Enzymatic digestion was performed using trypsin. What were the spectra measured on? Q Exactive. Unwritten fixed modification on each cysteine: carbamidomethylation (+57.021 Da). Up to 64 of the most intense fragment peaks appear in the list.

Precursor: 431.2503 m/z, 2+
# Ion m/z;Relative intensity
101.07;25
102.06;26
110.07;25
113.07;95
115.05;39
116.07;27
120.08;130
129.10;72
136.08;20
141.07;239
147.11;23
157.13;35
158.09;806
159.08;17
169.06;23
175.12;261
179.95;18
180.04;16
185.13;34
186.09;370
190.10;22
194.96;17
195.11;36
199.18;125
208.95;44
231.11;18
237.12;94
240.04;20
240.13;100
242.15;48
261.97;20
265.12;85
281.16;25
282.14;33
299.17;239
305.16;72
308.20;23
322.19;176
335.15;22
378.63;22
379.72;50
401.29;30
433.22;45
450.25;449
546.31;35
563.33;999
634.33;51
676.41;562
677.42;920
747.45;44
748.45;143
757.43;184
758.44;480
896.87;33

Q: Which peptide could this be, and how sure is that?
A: NALLQFR (99%)

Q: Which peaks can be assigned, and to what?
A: Q immonium = 101.07; F immonium = 120.08; internal AL-CO = 157.13; a2 = 158.09; b2-NH3 = 169.06; y1 = 175.12; internal AL = 185.13; b2 = 186.09; internal LQ = 242.15; b3-H2O = 281.16; b3-NH3 = 282.14; b3 = 299.17; y2-NH3 = 305.16; y2 = 322.19; y3 = 450.25; y4-NH3 = 546.31; y4 = 563.33; y5 = 676.41; y6 = 747.45

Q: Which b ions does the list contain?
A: b2 and b3.